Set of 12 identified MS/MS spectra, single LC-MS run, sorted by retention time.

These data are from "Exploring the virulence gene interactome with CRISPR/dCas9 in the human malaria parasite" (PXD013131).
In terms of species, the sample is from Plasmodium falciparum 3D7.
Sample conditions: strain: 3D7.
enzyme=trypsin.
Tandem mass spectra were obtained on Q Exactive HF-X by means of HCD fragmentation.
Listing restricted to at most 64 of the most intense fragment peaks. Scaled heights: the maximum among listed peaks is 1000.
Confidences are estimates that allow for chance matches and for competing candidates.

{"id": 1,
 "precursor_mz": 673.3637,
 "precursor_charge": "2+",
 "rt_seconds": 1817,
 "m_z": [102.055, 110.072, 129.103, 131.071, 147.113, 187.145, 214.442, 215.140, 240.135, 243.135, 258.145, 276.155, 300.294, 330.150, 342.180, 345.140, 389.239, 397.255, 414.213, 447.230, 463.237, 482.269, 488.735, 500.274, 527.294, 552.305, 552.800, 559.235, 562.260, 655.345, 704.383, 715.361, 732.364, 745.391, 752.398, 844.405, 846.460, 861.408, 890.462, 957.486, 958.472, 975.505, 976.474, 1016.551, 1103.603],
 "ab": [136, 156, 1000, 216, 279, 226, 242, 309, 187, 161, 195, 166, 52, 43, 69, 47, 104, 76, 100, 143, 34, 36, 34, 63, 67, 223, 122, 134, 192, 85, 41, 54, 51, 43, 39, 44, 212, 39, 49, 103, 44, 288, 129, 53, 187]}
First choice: LEKETNELLEK
Conf.: 99%
Modifications: none; Molecular formula: C58H100N14O22; Precursor error: -0.6 ppm; Species: Plasmodium falciparum; Measured neutral mass: 1344.713 Da; Stretches of unproven order: L1-E2, T5-N6
Peak labels:
102.06 → E immonium
129.10 → y1-18
147.11 → y1
215.14 → a2
243.14 → b2
258.15 → y2-18
276.16 → y2
345.14 → internal-ETN
389.24 → y3
482.27 → b4-18
500.27 → b4
552.31 → y9^2
715.36 → b6
844.41 → b7
846.46 → y7
957.49 → b8
958.47 → y8-17
975.51 → y8
1103.60 → y9

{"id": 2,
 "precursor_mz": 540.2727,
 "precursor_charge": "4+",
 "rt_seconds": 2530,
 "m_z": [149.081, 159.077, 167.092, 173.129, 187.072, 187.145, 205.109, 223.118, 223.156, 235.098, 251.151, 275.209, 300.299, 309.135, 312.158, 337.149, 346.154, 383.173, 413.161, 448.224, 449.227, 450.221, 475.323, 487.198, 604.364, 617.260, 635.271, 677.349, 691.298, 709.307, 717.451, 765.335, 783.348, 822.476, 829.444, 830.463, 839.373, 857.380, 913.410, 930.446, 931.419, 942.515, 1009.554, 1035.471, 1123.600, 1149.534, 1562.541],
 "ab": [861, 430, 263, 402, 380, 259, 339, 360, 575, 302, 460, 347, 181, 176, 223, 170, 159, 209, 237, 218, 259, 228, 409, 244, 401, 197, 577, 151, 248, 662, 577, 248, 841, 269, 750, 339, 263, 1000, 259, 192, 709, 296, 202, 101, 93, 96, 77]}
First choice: YSNENDKALNYELESIKK
Conf.: 90%
Modifications: none; Molecular formula: C94H148N24O34; Precursor error: +1.3 ppm; Species: Plasmodium falciparum; Measured neutral mass: 2157.062 Da; Stretches of unproven order: Y1-L9, Y11-E12, S15-I16
Peak labels:
275.21 → y2
337.15 → a3
475.32 → y4
604.36 → y5
717.45 → y6
1009.55 → y8
1035.47 → b9
1123.60 → y9
1149.53 → b10

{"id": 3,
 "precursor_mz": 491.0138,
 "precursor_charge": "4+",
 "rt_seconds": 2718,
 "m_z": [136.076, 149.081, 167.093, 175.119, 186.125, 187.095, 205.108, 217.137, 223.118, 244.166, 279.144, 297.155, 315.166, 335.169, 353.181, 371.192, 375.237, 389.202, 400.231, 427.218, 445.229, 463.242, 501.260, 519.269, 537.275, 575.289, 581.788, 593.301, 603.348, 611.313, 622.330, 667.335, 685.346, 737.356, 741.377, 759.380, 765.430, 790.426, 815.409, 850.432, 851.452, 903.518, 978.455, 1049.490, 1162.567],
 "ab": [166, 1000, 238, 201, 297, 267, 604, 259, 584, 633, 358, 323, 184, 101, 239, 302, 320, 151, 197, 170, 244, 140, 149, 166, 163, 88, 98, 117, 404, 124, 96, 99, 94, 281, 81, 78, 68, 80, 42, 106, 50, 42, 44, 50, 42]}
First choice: KEFSENKDIAPVIDVTR
Conf.: 90%
Modifications: none; Molecular formula: C86H141N23O29; Precursor error: -0.2 ppm; Species: Plasmodium falciparum; Measured neutral mass: 1960.026 Da; Stretches of unproven order: K1-D8, I9-A10, P11-V12, I13-D14, V15-T16
Peak labels:
175.12 → y1
375.24 → y3
400.23 → y7^2
537.28 → b9-18^2
581.79 → b10^2
603.35 → y5
978.46 → b8
1162.57 → b10

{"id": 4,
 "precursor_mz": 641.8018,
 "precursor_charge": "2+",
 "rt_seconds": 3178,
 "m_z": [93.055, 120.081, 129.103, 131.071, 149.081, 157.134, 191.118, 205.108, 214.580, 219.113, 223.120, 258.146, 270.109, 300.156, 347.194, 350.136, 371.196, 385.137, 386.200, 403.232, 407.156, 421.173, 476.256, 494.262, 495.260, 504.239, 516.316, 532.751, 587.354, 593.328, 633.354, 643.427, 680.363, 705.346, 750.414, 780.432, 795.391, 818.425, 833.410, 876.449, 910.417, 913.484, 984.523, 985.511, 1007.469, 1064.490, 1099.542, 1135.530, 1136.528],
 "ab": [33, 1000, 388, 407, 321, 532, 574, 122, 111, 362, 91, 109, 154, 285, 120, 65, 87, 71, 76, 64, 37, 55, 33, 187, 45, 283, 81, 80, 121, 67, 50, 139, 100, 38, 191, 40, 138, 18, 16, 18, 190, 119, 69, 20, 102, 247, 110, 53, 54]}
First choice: FAGPDDSVFAEK
Conf.: 99%
Modifications: none; Molecular formula: C58H83N13O20; Precursor error: +1.0 ppm; Species: Plasmodium falciparum; Measured neutral mass: 1281.589 Da; Stretches of unproven order: A10-K12
Peak labels:
120.08 → F immonium
129.10 → y1-18
191.12 → a2
219.11 → b2
258.15 → y2-18
270.11 → internal-GPD
347.19 → y3
385.14 → internal-GPDD
476.26 → y4-18
494.26 → y4
504.24 → y9^2
532.75 → y10^2
593.33 → y5
680.36 → y6
795.39 → y7
910.42 → y8
1007.47 → y9
1064.49 → y10
1135.53 → y11
1136.53 → y11 13C

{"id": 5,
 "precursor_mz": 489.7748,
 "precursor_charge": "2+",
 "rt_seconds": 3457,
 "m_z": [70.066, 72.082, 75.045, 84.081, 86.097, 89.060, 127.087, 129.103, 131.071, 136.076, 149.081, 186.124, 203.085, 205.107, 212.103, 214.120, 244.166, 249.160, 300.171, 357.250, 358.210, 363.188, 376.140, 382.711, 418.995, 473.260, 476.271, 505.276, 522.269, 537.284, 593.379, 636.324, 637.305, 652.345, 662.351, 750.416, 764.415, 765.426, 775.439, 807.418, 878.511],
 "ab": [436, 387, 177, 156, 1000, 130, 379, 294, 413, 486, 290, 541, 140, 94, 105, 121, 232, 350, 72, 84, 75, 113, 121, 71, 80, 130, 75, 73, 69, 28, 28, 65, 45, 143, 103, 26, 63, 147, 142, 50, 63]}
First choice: NVLFFNPK
Conf.: 99%
Modifications: none; Molecular formula: C48H71N11O11; Precursor error: +1.6 ppm; Species: Plasmodium falciparum; Measured neutral mass: 977.535 Da; Stretches of unproven order: N1-V2, P7-K8
Peak labels:
70.07 → P immonium
72.08 → V immonium
84.08 → K-17 immonium
86.10 → L/I immonium
129.10 → y1-18
186.12 → a2
212.10 → internal-NP
214.12 → b2
244.17 → y2
358.21 → y3
505.28 → y4
522.27 → internal-LFFN
652.35 → y5
765.43 → y6

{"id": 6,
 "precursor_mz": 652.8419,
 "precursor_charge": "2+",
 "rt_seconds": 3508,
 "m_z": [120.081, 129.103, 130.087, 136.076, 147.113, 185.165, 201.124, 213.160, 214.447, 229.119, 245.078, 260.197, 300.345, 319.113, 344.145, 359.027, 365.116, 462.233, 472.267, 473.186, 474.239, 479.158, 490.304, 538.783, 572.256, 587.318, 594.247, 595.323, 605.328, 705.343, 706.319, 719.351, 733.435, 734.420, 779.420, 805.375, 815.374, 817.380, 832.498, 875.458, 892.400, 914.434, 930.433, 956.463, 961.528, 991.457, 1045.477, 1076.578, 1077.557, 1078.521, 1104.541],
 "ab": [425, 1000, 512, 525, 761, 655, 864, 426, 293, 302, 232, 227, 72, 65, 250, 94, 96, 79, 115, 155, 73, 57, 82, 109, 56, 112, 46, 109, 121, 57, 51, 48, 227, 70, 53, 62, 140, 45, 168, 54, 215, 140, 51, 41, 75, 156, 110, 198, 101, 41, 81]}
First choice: DLDEVKDVMLK
Conf.: 99%
Modifications: none; Molecular formula: C56H97N13O20S; Precursor error: -0.1 ppm; Species: Plasmodium falciparum; Measured neutral mass: 1303.669 Da; Stretches of unproven order: none
Peak labels:
129.10 → y1-18
130.09 → y1-17
147.11 → y1
201.12 → a2
229.12 → b2
245.08 → internal-DE
260.20 → y2
344.15 → b3
472.27 → y8-18^2
473.19 → b4
474.24 → internal-KDVM
490.30 → y4
538.78 → y9^2
572.26 → b5
587.32 → y5-18
595.32 → y10^2
605.33 → y5
733.44 → y6
815.37 → b7
832.50 → y7
914.43 → b8
961.53 → y8
1045.48 → b9
1076.58 → y9

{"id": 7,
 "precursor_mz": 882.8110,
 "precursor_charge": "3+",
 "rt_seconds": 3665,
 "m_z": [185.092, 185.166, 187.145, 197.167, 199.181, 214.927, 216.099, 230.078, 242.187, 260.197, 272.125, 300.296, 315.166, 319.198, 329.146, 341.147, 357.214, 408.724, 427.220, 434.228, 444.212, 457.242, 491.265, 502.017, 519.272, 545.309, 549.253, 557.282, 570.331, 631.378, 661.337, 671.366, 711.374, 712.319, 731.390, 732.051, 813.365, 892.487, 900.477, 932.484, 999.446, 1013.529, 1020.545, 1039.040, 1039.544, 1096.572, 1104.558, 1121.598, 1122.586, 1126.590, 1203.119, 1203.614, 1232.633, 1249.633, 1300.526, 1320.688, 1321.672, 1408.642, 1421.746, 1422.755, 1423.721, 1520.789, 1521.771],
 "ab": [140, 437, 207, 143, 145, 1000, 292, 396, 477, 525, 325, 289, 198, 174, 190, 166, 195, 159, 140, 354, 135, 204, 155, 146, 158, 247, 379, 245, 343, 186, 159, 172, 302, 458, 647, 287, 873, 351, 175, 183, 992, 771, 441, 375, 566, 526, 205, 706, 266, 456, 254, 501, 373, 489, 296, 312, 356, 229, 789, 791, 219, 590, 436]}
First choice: LKDNVTLDNIVTAQTQNFNKEIK
Conf.: 99%
Modifications: none; Molecular formula: C115H192N32O39; Precursor error: +3.3 ppm; Species: Plasmodium falciparum; Measured neutral mass: 2645.411 Da; Stretches of unproven order: L1-K2, N4-V5, L7-N9, A13-Q14, N17-F18, N19-E21, I22-K23
Peak labels:
242.19 → b2
260.20 → y2
315.17 → internal-NVT
329.15 → internal-DNV
357.21 → b3
444.21 → internal-TLDN
457.24 → internal-KDNV
570.33 → b5
631.38 → y5
671.37 → b6
711.37 → y12^2
892.49 → y7
1013.53 → b9
1020.55 → y8
1039.04 → y18^2
1039.54 → y18^2 13C
1104.56 → y9-17
1121.60 → y9
1203.12 → y21^2
1203.61 → y21^2 13C
1232.63 → y10-17
1320.69 → y11
1421.75 → y12
1422.76 → y12 13C
1520.79 → y13

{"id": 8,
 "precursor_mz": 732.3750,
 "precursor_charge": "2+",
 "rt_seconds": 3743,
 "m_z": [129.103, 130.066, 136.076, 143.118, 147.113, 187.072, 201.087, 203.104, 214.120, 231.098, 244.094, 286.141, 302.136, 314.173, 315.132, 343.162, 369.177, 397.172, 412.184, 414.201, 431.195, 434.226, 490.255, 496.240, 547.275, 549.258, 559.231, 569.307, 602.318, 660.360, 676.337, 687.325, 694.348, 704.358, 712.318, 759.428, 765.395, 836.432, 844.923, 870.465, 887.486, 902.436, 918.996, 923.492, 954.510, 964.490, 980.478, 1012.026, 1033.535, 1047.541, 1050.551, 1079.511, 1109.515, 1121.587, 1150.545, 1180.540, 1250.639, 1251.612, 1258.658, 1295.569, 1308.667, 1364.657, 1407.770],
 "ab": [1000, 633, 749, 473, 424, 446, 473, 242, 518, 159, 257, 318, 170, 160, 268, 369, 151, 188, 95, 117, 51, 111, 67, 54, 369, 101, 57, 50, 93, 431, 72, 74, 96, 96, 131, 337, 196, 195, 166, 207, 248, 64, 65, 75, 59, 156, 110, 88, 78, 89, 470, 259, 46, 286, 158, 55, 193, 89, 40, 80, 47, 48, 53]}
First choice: VNEAYQVLGDIDK
Conf.: 99%
Modifications: none; Molecular formula: C64H102N16O23; Precursor error: +3.5 ppm; Species: Plasmodium falciparum; Measured neutral mass: 1462.735 Da; Stretches of unproven order: V1-N2, D10-D12
Peak labels:
129.10 → y1-18
136.08 → Y immonium
147.11 → y1
214.12 → b2
286.14 → internal-LGD
315.13 → internal-NEA
343.16 → b3
397.17 → b4-17
414.20 → b4
490.26 → y4
547.28 → y5
660.36 → y6
759.43 → y7
870.47 → y8-17
887.49 → y8
1050.55 → y9
1121.59 → y10
1250.64 → y11

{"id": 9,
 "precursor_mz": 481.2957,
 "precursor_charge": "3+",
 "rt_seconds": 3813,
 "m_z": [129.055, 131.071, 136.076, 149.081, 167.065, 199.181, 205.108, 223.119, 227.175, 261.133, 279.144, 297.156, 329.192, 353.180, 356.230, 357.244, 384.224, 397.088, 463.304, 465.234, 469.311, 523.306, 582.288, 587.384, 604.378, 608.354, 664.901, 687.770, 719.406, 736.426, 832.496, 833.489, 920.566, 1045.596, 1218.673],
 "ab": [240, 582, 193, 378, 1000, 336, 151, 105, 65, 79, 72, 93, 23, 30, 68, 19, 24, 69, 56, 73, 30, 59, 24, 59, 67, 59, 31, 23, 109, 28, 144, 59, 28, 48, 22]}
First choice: IIGLGGVLDTSRLK
Conf.: 90%
Modifications: none; Molecular formula: C64H116N18O19; Precursor error: -0.8 ppm; Species: Plasmodium falciparum; Measured neutral mass: 1440.865 Da; Stretches of unproven order: G3-L4, G5-V7, T10-K14
Peak labels:
199.18 → a2
227.18 → b2
523.31 → y10^2
604.38 → y5
608.35 → y12^2
664.90 → y13^2
719.41 → y6
832.50 → y7
1045.60 → y10

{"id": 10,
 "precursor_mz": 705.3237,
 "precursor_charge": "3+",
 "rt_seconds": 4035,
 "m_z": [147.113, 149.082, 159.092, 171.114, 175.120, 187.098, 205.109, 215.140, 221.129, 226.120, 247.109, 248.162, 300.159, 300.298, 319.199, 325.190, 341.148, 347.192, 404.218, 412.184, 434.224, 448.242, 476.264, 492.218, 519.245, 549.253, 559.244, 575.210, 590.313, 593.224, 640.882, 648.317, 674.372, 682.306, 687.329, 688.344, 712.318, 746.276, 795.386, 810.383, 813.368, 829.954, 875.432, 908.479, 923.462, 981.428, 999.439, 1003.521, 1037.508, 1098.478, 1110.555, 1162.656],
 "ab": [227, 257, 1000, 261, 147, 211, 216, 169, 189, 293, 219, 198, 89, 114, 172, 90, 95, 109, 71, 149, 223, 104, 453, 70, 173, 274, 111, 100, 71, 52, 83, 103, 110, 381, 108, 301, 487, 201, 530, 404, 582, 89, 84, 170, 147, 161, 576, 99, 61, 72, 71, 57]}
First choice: GIFEDSGGAENEIIYDQEK
Conf.: 90%
Modifications: none; Molecular formula: C91H136N22O36; Precursor error: +0.2 ppm; Species: Plasmodium falciparum; Measured neutral mass: 2112.949 Da; Stretches of unproven order: G1-I2, F3-N11, Q17-E18
Peak labels:
147.11 → y1
171.11 → b2
404.22 → y3
519.25 → y4
682.31 → y5
795.39 → y6
908.48 → y7
1037.51 → y8

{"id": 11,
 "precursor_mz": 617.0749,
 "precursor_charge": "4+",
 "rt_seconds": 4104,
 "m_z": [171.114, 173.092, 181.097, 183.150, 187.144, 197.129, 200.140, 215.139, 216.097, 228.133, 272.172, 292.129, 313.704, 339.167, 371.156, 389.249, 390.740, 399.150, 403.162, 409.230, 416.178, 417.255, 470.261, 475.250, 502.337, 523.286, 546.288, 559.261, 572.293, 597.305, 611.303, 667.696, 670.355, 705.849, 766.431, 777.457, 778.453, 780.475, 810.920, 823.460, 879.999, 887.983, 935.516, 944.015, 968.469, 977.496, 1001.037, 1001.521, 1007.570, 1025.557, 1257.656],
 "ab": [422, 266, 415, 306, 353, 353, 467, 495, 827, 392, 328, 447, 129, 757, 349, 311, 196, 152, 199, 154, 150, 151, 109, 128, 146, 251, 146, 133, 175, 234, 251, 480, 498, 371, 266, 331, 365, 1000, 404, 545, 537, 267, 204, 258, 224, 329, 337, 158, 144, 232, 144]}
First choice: TNAEYQLNNIEREIFQINKK
Conf.: 90%
Modifications: none; Molecular formula: C108H173N31O35; Precursor error: -0.2 ppm; Species: Plasmodium falciparum; Measured neutral mass: 2464.270 Da; Stretches of unproven order: T1-N2, A3-E4, N9-I14, F15-Q16, N18-K20
Peak labels:
216.10 → b2
389.25 → y3
399.15 → b4-17
416.18 → b4
502.34 → y4
766.43 → y12^2
777.46 → y6
823.46 → y13^2
880.00 → y14^2
935.52 → y15-17^2
944.02 → y15^2
1025.56 → y16^2

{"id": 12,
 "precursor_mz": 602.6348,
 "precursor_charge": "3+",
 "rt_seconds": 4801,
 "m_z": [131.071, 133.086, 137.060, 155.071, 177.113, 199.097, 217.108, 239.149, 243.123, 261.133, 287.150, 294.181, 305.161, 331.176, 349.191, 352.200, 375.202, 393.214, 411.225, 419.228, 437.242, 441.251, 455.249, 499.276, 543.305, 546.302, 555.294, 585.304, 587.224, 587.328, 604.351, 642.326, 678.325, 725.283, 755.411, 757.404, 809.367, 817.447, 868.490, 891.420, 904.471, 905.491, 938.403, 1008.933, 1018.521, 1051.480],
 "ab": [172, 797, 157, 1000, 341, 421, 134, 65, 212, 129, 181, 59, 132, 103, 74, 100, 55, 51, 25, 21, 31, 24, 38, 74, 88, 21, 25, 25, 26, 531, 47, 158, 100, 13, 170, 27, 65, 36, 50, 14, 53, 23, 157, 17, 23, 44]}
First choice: TLHPNDMEILSNFFK
Conf.: 99%
Modifications: none; Molecular formula: C82H124N20O24S; Precursor error: +0.4 ppm; Species: Plasmodium falciparum; Measured neutral mass: 1804.883 Da; Stretches of unproven order: T1-H3, P4-D6, F14-K15
Peak labels:
294.18 → y2
352.20 → b3
441.25 → y3
499.28 → y8^2
555.29 → y4
642.33 → y5
678.33 → b6
755.41 → y6
809.37 → b7
868.49 → y7
938.40 → b8
1051.48 → b9